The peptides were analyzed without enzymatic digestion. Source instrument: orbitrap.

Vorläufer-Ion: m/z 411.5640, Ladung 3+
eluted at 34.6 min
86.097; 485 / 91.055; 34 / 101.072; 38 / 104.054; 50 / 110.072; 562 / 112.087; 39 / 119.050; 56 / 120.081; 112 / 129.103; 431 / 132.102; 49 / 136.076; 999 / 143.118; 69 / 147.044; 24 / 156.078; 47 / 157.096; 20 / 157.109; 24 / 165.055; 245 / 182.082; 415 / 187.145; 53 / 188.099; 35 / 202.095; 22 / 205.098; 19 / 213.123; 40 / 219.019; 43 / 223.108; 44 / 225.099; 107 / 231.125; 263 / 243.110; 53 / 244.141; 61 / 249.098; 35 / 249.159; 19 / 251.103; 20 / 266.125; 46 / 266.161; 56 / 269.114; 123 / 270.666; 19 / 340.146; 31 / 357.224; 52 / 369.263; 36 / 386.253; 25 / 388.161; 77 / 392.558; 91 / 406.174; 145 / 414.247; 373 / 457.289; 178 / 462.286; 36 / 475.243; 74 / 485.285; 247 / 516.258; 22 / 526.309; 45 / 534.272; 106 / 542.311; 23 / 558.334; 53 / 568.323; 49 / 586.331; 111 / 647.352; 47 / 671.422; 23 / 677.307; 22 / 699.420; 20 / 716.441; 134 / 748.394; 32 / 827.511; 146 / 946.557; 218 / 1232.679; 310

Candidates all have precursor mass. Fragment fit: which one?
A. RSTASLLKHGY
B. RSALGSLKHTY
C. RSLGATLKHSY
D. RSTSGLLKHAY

C (RSLGATLKHSY). How many b and y ions match? 3 for A, 5 for B, 14 for C and 3 for D.

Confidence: 99%
Peak identities: 136.076 (immonium Y) | 110.072 (immonium H) | 86.097 (immonium L/I) | 182.082 (y1) | 414.247 (b4) | 1232.679 (precursor) | 485.285 (b5) | 946.557 (b9-H2O) | 457.289 (a5) | 827.511 (b8) | 406.174 (y3) | 269.114 (y2) | 586.331 (b6) | 225.099 (int. HS) | 534.272 (y4) | 388.161 (y3-H2O) | 244.141 (b2) | 266.161 (int. KH) | 558.334 (a6) | 357.224 (b3) | 568.323 (b6-H2O) | 647.352 (y5) | 526.309 (b10 2+) | 112.087 (immonium R-NH3) | 748.394 (y6) | 386.253 (a4) | 671.422 (a7) | 516.258 (y4-H2O) | 699.420 (b7) | 251.103 (y2-H2O)